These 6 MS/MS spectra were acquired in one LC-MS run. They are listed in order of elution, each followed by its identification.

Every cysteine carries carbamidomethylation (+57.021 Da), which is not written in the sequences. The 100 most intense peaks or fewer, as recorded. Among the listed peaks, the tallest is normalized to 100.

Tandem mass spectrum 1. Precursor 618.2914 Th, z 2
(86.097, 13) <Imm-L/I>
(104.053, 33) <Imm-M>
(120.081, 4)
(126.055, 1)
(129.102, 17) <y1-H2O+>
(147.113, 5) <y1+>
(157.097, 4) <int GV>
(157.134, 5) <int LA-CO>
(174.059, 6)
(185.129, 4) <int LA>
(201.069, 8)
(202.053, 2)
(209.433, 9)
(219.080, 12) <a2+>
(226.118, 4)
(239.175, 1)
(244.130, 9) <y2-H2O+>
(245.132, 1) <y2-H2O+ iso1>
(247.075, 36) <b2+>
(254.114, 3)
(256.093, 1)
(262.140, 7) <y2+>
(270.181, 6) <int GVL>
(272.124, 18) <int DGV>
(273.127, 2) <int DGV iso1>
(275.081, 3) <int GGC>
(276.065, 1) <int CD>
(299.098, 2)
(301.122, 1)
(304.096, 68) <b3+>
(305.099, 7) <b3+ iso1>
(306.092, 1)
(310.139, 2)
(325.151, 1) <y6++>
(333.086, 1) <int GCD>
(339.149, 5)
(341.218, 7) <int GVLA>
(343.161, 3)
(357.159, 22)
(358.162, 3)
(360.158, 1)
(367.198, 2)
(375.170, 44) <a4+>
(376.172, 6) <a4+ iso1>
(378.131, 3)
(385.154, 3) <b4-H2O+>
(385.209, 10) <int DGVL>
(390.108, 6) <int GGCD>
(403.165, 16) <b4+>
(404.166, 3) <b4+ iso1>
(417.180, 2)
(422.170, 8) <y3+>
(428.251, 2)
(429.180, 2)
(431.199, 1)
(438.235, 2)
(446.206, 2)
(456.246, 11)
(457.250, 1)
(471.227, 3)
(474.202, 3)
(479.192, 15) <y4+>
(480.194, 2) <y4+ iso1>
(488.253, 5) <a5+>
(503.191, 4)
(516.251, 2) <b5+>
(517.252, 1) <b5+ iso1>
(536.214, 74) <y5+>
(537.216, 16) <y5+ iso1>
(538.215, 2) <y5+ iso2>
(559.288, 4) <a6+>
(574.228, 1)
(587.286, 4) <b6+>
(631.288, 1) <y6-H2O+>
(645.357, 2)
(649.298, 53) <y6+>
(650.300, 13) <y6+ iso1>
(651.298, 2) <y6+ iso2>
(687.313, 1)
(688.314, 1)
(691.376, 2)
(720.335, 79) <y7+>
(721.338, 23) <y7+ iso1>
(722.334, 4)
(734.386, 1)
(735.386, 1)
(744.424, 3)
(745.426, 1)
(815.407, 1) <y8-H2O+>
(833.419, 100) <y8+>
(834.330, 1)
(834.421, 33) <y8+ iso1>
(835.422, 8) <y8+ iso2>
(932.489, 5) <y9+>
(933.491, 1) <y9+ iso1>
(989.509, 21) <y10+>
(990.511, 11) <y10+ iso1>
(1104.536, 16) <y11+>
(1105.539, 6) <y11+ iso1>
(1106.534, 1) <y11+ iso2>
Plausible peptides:
1) MDGVLAIGGCDK, probability 99%
Chemical formula: C50H86N14O18S2
From protein: Dihydroxy-acid dehydratase (ilvD, P74689)
Neutral mass: 1234.568 Da
Order not shown by the fragments: none

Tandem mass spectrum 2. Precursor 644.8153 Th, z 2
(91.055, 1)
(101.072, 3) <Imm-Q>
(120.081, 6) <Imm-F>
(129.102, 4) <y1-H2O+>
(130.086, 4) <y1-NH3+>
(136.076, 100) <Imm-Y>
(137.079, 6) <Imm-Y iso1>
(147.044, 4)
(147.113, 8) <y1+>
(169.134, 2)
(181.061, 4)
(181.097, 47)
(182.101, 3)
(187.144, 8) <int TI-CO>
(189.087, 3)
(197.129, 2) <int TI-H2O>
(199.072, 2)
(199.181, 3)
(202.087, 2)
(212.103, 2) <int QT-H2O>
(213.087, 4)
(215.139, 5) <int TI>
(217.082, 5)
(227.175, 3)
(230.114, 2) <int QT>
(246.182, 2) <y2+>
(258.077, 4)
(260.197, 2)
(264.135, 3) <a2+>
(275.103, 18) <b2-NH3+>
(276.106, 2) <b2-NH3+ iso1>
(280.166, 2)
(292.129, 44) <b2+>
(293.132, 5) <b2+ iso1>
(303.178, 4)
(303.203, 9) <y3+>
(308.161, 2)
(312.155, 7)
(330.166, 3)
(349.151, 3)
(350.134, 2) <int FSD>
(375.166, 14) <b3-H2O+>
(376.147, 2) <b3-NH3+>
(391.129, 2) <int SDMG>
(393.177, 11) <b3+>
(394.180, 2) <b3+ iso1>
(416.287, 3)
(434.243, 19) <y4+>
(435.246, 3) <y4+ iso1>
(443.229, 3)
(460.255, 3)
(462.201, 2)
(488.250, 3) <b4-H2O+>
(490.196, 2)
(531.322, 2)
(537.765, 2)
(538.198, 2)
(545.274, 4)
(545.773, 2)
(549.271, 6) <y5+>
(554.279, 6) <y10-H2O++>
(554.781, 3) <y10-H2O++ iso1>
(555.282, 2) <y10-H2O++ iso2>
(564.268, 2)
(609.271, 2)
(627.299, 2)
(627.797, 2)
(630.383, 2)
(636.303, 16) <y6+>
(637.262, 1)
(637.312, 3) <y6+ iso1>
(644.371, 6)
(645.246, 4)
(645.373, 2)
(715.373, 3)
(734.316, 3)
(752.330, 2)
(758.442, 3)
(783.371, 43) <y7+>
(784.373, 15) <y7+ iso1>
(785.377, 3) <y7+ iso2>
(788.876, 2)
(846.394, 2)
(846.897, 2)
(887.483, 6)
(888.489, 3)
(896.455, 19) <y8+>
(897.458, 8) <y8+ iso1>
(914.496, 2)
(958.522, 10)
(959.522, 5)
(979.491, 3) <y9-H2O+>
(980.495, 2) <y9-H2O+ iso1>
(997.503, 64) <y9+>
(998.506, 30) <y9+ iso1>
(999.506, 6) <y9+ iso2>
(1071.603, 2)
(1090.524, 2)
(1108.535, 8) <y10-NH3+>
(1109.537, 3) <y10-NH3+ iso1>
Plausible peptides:
1) YQTIFSDMGVK, probability 99%
Chemical formula: C58H89N13O18S
From protein: Cyanophycinase (cphB, P73832)
Neutral mass: 1287.616 Da
Order not shown by the fragments: Y1-Q2

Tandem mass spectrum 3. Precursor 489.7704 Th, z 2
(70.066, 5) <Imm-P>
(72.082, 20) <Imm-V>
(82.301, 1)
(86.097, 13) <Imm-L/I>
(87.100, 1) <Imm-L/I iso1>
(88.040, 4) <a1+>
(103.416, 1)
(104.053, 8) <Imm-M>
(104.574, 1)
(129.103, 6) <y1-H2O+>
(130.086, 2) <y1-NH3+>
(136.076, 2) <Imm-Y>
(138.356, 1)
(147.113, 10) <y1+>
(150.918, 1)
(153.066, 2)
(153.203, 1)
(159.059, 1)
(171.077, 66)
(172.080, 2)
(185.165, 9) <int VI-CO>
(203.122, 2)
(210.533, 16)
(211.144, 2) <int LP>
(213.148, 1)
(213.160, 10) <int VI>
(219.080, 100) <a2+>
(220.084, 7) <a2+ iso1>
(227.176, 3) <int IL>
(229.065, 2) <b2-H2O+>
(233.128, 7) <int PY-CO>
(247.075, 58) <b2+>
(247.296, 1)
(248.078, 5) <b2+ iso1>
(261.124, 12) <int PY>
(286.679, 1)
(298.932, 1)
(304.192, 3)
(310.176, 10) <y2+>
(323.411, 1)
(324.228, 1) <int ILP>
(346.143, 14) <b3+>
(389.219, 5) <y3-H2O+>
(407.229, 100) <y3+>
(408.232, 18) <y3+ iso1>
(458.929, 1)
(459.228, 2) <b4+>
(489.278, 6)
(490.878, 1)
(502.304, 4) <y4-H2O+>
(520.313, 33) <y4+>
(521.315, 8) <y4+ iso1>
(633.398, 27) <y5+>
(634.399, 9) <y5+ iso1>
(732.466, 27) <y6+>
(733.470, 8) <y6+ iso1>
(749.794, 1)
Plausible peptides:
1) DMVILPYK, probability 99%
Chemical formula: C46H75N9O12S
From protein: Glucose-6-phosphate isomerase (pgi, P52983)
Neutral mass: 977.526 Da
Order not shown by the fragments: D1-M2

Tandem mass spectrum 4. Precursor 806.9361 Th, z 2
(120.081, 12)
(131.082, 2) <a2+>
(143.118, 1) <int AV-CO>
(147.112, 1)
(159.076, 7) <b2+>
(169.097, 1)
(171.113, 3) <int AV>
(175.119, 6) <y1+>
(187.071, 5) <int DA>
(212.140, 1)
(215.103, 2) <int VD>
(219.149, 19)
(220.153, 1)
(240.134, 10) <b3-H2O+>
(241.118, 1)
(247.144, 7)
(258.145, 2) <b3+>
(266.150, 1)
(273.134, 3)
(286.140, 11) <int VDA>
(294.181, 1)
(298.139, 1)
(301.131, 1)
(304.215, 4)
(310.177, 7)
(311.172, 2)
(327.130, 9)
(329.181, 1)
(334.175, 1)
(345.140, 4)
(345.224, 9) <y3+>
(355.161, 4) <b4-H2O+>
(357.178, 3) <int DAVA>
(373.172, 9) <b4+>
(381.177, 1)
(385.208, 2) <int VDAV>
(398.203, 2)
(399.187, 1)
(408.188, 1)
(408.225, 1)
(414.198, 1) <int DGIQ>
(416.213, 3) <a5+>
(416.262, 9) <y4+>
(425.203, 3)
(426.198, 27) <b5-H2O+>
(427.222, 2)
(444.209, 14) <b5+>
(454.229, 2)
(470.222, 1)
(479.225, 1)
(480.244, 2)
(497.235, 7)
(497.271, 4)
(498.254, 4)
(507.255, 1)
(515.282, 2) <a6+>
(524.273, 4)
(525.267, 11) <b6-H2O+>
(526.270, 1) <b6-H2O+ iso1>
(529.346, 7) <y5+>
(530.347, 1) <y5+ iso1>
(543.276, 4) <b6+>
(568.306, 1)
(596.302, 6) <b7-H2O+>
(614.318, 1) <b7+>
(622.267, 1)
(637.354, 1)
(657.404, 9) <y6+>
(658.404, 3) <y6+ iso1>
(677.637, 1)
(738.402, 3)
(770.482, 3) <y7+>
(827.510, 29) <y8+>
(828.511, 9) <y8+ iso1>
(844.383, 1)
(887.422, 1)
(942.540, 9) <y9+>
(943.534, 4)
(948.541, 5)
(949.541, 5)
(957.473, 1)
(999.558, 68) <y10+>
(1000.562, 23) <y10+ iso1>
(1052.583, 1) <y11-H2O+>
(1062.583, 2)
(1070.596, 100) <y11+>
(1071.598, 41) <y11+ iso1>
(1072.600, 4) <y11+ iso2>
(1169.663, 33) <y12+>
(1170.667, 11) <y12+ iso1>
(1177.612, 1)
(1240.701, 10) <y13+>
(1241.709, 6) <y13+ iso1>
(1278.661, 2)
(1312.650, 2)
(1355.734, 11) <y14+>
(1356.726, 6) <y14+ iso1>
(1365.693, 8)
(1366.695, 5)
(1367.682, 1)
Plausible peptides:
1) GTVDAVAGDGIQLAGLR, probability 99%
Chemical formula: C68H117N21O24
From protein: Sll1762 protein (sll1762, P73643)
Neutral mass: 1611.858 Da
Order not shown by the fragments: G1-T2, G15-L16

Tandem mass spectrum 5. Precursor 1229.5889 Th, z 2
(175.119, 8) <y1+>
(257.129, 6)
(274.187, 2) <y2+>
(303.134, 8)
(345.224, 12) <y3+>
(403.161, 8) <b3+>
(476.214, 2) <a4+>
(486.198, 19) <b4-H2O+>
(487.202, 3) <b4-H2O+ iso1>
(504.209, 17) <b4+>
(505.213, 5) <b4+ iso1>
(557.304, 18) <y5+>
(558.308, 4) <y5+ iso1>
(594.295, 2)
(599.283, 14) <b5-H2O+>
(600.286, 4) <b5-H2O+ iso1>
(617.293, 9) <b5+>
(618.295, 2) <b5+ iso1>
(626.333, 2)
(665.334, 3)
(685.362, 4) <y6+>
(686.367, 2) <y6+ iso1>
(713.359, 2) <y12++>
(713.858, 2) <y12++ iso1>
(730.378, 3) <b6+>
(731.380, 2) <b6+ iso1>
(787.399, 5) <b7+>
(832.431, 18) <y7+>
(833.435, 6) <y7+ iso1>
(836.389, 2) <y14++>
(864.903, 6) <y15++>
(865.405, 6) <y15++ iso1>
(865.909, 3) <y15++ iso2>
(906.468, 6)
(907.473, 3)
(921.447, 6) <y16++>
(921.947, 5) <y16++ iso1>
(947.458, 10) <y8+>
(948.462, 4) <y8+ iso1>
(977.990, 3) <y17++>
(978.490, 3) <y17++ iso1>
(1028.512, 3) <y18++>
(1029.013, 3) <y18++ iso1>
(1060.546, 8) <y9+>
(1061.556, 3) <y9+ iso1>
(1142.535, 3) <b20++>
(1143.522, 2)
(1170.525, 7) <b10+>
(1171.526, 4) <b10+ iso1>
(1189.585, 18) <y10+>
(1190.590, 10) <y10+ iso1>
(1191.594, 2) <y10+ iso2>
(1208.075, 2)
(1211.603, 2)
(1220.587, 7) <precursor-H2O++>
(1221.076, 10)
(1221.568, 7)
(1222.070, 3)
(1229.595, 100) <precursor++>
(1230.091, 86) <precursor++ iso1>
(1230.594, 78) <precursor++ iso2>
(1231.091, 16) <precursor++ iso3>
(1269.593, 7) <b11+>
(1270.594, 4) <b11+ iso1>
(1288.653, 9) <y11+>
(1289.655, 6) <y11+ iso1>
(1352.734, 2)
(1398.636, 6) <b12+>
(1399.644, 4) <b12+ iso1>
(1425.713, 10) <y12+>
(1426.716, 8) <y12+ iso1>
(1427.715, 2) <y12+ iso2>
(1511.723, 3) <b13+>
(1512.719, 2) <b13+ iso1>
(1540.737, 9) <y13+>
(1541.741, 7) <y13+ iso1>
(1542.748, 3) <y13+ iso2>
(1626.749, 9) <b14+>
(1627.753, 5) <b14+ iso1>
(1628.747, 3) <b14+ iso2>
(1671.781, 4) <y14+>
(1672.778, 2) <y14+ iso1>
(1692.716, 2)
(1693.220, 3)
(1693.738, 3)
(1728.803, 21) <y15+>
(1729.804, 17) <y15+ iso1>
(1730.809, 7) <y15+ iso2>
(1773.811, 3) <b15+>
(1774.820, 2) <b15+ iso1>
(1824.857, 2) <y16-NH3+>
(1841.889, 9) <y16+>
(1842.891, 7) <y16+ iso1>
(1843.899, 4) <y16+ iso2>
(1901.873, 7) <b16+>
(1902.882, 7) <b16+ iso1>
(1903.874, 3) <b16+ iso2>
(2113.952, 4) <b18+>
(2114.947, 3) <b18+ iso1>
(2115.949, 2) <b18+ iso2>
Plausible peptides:
1) [-17.0265]-QYQTLLGMDHVELDFQPDAVR, probability 99%
Chemical formula: C109H164N28O35S
From protein: ATP-dependent Clp protease ATP-binding subunit ClpX (clpX, Q55510)
Neutral mass: 2457.163 Da
Order not shown by the fragments: Q1-Q3, P17-D18

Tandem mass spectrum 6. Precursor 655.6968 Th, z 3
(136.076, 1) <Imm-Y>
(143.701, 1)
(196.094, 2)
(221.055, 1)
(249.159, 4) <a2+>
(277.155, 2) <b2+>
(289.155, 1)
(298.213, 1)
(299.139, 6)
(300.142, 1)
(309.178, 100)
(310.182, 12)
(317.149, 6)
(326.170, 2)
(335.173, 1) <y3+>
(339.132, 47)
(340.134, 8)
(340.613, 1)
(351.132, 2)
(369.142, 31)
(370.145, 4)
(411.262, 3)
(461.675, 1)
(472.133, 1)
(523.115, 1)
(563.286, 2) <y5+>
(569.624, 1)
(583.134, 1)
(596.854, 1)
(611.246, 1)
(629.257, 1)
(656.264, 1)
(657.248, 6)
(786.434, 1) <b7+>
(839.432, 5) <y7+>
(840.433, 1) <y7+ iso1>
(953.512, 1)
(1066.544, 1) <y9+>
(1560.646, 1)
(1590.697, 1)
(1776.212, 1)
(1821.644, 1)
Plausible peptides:
1) LYAPLDIINIYLLDGMK, probability 90%
Chemical formula: C93H149N19O25S
From protein: Methionine synthase (metH, Q55786)
Neutral mass: 1964.069 Da
Order not shown by the fragments: L1-Y2, A3-I7, N9-I10, Y11-L12, L13-D14, G15-K17

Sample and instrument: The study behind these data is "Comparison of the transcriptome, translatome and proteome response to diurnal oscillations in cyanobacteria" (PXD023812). This one is from Synechocystis sp. PCC 6803 substr. GT-I. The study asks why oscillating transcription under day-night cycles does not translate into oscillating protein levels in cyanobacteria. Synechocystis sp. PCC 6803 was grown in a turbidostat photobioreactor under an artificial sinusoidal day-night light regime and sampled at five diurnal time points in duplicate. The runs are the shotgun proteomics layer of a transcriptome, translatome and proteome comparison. The sample: strain: PCC 6803 substrain GT-I; material: cells; medium: BG-11; setting: turbidostat photobioreactor, artificial day-night light regime, 7% CO2. Protein cleavage by trypsin. MS2 spectra: HCD, acquired on Q Exactive HF.